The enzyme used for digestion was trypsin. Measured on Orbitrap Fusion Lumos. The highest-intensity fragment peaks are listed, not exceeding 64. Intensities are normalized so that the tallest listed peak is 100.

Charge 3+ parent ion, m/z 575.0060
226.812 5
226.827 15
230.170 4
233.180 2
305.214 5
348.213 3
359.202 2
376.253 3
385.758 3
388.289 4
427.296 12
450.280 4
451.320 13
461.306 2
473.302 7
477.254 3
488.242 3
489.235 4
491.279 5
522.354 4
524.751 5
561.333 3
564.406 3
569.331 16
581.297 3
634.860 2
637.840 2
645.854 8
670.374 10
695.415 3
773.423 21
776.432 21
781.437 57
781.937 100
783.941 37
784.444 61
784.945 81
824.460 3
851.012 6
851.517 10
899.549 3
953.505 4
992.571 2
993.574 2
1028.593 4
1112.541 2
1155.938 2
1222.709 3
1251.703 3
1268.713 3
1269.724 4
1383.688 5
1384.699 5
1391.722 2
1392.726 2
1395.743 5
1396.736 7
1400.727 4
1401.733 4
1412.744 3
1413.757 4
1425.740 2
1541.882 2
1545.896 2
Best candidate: not identified